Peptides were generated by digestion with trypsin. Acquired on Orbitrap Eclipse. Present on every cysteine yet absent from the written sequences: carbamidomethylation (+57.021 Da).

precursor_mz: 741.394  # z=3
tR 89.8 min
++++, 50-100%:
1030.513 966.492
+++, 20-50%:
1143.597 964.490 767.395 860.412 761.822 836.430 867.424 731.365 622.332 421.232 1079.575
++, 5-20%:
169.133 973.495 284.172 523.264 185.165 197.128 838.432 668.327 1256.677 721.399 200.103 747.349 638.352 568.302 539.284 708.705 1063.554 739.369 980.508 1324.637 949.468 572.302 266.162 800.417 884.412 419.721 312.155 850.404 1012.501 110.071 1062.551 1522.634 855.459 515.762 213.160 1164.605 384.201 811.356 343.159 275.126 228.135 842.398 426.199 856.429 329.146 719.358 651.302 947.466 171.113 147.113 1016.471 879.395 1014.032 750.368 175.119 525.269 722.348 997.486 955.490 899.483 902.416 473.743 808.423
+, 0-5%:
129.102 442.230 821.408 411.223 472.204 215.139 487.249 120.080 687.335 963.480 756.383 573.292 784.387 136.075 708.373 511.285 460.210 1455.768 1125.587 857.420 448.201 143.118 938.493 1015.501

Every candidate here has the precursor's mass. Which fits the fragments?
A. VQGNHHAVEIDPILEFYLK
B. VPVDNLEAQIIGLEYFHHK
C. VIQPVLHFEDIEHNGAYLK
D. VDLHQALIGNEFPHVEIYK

B: VPVDNLEAQIIGLEYFHHK.

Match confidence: 95%
Interpreted peaks: [(110.071, "imm. H"), (120.080, "imm. F"), (129.102, "y1-H2O"), (136.075, "imm. Y"), (143.118, "IG-CO internal"), (147.113, "y1"), (169.133, "a2"), (171.113, "IG internal"), (197.128, "b2"), (200.103, "AQ internal"), (228.135, "NL internal"), (266.162, "y2-H2O"), (275.126, "HH internal"), (284.172, "y2"), (312.155, "PVD internal"), (329.146, "VDN internal"), (343.159, "DNL internal"), (411.223, "b4"), (421.232, "y3"), (426.199, "PVDN internal"), (442.230, "VDNL internal"), (448.201, "YFH internal"), (472.204, "DNLE internal"), (487.249, "y7++"), (515.762, "y8++"), (525.269, "b5"), (539.284, "PVDNL internal"), (568.302, "y4"), (572.302, "y9++"), (638.352, "b6"), (668.327, "PVDNLE internal"), (708.373, "y18+++"), (731.365, "y5"), (750.368, "b7-NH3"), (767.395, "b7"), (821.408, "b8-NH3"), (838.432, "b8"), (842.398, "y6-H2O"), (860.412, "y6"), (938.493, "a9"), (949.468, "b9-NH3"), (966.492, "b9"), (973.495, "y7"), (1012.501, "y8-H2O"), (1030.513, "y8"), (1062.551, "b10-NH3"), (1079.575, "b10"), (1125.587, "y9-H2O"), (1143.597, "y9"), (1256.677, "y10"), (1455.768, "y12")]
Further peaks fit a co-eluting peptide: VITGSDVQVCTVQDVVSNFR/3 at m/z 741.71, with y1 175.119, b2 213.160, y4 523.264, b6 573.292, y5 622.332, y6 721.399, b8 800.417, y7 836.430, b9 899.483, y8 964.490, y9 1063.554, y10 1164.605, y11 1324.637